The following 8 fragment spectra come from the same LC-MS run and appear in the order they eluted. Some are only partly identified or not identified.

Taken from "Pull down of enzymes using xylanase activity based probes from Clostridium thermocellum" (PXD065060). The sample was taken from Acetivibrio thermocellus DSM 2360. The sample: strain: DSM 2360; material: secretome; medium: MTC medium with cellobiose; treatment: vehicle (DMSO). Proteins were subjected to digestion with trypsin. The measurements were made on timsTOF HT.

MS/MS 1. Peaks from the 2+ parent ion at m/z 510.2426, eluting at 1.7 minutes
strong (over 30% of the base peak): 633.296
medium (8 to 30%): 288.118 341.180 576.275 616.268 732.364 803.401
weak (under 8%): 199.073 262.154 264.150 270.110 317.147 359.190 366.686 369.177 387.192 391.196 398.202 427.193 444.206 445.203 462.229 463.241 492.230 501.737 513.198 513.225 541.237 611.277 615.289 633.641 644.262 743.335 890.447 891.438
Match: no confident match

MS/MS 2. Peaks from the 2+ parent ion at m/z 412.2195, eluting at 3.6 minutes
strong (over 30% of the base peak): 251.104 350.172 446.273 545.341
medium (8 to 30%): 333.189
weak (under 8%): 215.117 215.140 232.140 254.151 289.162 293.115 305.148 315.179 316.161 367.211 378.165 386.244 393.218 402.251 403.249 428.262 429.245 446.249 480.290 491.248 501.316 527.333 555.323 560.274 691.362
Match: unknown

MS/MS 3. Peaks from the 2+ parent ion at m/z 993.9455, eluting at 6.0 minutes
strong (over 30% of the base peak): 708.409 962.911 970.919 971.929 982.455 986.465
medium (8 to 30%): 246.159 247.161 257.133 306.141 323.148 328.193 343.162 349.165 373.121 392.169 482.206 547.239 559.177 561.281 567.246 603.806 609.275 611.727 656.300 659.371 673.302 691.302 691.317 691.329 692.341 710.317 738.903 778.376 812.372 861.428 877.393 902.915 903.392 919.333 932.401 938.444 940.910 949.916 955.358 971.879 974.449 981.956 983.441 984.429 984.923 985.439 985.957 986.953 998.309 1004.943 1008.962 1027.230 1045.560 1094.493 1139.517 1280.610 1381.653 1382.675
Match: LGNDM[Oxidation]ISTVGSAM[Dioxidation]TMSAPR, 0.30
Peak identities:
| m/z | ion |
|---|---|
| 561.281 | y5 |
| 983.441 | y9 |
| 985.439 | precursor-NH3++ |
| 986.465 | b10-H2O |
| 1139.517 | y11 |

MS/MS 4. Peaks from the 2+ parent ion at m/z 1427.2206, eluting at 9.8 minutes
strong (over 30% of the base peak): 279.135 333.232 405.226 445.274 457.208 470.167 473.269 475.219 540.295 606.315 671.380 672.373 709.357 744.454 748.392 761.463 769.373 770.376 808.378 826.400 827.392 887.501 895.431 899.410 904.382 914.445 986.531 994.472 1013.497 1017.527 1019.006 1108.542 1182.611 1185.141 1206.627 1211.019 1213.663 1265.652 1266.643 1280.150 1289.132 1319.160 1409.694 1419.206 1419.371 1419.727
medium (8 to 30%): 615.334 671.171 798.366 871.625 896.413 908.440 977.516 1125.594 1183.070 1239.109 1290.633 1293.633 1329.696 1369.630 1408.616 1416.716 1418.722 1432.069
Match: YITIDYGSVLSAENNGGISLN[Deamidated]PENLAK, 0.65
Peak identities:
| m/z | ion |
|---|---|
| 445.274 | y4 |
| 473.269 | b4-H2O |
| 606.315 | b5 |
| 671.380 | y6 |
| 769.373 | b6 |
| 808.378 | b7-H2O |
| 826.400 | b7 |
| 895.431 | b8-H2O |
| 986.531 | y9 |
| 994.472 | b9-H2O |
| 1125.594 | b10 |
| 1213.663 | y12 |
| 1265.652 | b12-H2O |
| 1280.150 | y25-H2O++ |
| 1289.132 | y25++ |
| 1418.722 | precursor-NH3++ |

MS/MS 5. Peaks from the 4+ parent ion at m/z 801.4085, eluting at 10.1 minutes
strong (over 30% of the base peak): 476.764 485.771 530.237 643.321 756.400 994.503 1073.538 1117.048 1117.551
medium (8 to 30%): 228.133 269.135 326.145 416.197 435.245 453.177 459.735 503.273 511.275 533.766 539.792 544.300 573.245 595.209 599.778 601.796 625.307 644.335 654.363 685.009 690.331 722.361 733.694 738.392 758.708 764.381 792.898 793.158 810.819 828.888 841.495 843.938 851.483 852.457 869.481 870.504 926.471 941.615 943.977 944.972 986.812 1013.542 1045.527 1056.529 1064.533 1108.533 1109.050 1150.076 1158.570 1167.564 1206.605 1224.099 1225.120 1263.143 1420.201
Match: INTQWLLTSGTTEANAWKS[Dehydrated]TLVGHDTFTK, 0.10; alternatively INTQWLLTSGTTEANAWKSTLVGHD[Dehydrated]TFTK, 0.10; alternatively INTQWLLTSGTTEANAWKST[Dehydrated]LVGHDTFTK, 0.05; alternatively INTQWLLTSGTTEANAWKSTLVGHDT[Dehydrated]FTK, 0.05
The site of the modification is ambiguous.
Peak identities for the leading candidate:
| m/z | ion |
|---|---|
| 228.133 | b2 |
| 269.135 | y7+++ |
| 530.237 | internal NTQW |
| 625.307 | b5-H2O |
| 643.321 | b5 |
| 738.392 | b6-H2O |
| 756.400 | b6 |
| 841.495 | a7 |
| 843.938 | y15++ |
| 851.483 | b7-H2O |
| 852.457 | b7-NH3 |
| 869.481 | b7 |
| 943.977 | y17++ |
| 994.503 | y18++ |
| 1064.533 | y20-H2O++ |
| 1073.538 | y20++ |
| 1108.533 | y21-NH3++ |
| 1117.048 | y21++ |
| 1117.551 | y21++ 13C |
| 1150.076 | b21++ |
| 1158.570 | y22-H2O++ |
| 1167.564 | y22++ |
| 1224.099 | y23++ |

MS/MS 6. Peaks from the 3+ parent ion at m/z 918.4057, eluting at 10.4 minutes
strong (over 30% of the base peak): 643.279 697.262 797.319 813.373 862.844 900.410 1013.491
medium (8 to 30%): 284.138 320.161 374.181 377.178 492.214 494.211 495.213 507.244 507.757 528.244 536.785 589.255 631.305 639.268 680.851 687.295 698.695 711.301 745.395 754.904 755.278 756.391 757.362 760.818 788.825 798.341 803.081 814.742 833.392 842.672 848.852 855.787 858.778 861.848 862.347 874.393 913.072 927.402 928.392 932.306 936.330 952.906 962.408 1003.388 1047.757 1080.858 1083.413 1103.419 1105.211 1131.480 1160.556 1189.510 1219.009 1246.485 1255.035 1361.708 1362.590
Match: GYVGDPSDEYYM[Oxidation]VTFLSGIDYW[Dioxidation]K, 0.70
Peak identities:
| m/z | ion |
|---|---|
| 320.161 | b3 |
| 377.178 | b4 |
| 492.214 | b5 |
| 507.244 | y8++ |
| 528.244 | y3 |
| 589.255 | b6 |
| 631.305 | y10++ |
| 643.279 | y4 |
| 680.851 | y11++ |
| 813.373 | y6 |
| 900.410 | y7 |
| 1013.491 | y8 |
| 1083.413 | b10 |
| 1131.480 | y18++ |
| 1160.556 | y9 |
| 1246.485 | b11 |

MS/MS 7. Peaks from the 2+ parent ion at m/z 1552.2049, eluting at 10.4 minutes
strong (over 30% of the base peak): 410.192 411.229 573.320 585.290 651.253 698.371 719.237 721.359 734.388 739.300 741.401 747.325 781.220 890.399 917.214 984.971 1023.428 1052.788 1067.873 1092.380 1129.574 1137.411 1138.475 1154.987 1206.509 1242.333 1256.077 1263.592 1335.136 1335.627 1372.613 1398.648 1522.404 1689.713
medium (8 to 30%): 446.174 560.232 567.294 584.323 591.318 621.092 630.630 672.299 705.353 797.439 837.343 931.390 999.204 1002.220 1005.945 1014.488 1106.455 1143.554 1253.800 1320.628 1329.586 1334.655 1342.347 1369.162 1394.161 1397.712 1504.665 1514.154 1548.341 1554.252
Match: NTSDIESAFGDGAYATAFM[Oxidation]GPWVISSYTK with an M+1 precursor, 0.50; alternatively NTSDIESAFGDGAYATAFMGPW[Oxidation]VISSYTK with an M+1 precursor, 0.05
The site of the modification is ambiguous.
Peak identities for the leading candidate:
| m/z | ion |
|---|---|
| 411.229 | y3 |
| 585.290 | y5 |
| 698.371 | y6 |
| 747.325 | b7 |
| 797.439 | y7 |

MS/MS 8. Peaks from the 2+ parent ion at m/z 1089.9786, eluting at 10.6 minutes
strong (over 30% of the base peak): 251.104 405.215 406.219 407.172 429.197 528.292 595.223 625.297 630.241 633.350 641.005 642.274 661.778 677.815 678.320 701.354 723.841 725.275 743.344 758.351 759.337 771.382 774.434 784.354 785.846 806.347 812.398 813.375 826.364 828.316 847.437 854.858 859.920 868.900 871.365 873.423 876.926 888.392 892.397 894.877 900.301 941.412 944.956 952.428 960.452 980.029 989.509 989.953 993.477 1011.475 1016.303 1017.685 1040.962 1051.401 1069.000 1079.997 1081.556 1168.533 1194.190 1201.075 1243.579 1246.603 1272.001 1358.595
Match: SGEIDGTVAQGMYNMGYWSL, 0.55
Peak identities:
| m/z | ion |
|---|---|
| 405.215 | y3 |
| 625.297 | y5 |
| 642.274 | b7-H2O |
| 759.337 | b8 |
| 941.412 | b10-NH3 |